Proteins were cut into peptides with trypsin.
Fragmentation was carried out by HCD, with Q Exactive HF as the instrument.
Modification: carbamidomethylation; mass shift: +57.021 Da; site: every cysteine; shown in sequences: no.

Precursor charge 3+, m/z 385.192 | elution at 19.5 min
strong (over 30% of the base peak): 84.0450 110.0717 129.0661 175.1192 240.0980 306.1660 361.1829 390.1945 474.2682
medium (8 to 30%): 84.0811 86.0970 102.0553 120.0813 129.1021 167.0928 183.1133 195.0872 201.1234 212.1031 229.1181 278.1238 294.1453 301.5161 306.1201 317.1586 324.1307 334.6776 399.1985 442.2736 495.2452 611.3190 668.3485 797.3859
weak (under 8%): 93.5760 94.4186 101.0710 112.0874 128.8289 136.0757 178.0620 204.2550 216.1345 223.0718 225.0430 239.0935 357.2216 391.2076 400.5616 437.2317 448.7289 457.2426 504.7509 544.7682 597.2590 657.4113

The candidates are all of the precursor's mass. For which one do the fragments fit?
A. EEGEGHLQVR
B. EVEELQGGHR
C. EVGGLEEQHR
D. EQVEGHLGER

Option D. Matches (b and y ions) = 1 for A, 2 for B, 2 for C and 10 for D.

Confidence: 99%
What each peak is:
- 175.1192: y1
- 361.1829: y3
- 474.2682: y4
- 611.3190: y5
- 306.1660: y5(2+)
- 668.3485: y6
- 334.6776: y6(2+)
- 797.3859: y7
- 399.1985: y7(2+)
- 448.7289: y8(2+)
- 457.2426: y4-NH3
- 390.1945: y7-H2O(2+)
- 240.0980: b2-H2O
- 102.0553: a1
- 167.0928: internal-GH-CO
- 195.0872: internal-GH
- 201.1234: internal-VE-CO
- 229.1181: internal-VE
- 306.1201: internal-EGH-H2O
- 324.1307: internal-EGH
- 84.0450: immonium E-H2O
- 86.0970: immonium L/I
- 101.0710: immonium Q
- 110.0717: immonium H
- 112.0874: immonium R-NH3